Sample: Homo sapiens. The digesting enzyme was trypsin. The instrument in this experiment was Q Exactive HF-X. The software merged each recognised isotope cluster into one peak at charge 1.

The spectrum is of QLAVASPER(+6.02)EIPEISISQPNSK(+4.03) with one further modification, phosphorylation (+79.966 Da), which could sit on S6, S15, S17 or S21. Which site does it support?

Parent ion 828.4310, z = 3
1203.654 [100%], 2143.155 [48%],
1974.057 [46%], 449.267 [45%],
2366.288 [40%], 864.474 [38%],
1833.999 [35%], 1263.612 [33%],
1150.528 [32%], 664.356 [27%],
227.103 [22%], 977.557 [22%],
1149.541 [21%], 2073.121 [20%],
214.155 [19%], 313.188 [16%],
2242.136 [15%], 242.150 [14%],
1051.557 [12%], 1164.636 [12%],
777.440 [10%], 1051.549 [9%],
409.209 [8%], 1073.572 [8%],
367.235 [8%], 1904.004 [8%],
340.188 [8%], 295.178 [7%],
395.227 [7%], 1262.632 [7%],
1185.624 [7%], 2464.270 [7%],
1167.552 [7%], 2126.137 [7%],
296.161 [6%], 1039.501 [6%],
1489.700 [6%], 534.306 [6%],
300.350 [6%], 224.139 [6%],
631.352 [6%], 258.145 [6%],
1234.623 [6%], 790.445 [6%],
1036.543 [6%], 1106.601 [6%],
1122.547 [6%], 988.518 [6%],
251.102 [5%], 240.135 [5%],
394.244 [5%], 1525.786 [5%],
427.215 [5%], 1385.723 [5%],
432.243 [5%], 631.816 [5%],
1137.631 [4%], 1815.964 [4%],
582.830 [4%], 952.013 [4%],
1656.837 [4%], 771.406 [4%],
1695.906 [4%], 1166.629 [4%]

So it is S6: QLAVAS(+79.97)PER(+6.02)EIPEISISQPNSK(+4.03). y8 at 864.474, y11 at 1203.654 and y16 at 1833.999 will fit S6 but will not fit S15. Ion evidence (y8 at 864.474, y11 at 1203.654 and y16 at 1833.999) fits S6, not S17. Compatible with y4 at 449.267, y8 at 864.474 and y11 at 1203.654: S6. Not compatible: S21.

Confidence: 0.99
Matched peaks:
y4 449.267
y6 664.356
y7 777.440
y8 864.474
y9 977.557
y10 1106.601
y11 1203.654
y16 1833.999
y20 2242.136
b2 242.150
b3 313.188
b10 1167.552
y4-NH3 432.243
y17-H3PO4(2+) 952.013
y18-H3PO4 1974.057
y19-H3PO4 2073.121
b2-H2O 224.139
b3-H2O 295.178
b3-NH3 296.161
b4-H2O 394.244
b4-NH3 395.227
b10-H2O 1149.541
b10-NH3 1150.528
b11-H2O 1262.632
b11-NH3 1263.612
b11-H2O(2+) 631.816
b13-NH3 1489.700
a2 214.155
int. PE 227.103
int. EIP 340.188
int. PER(+6.02)EI 631.352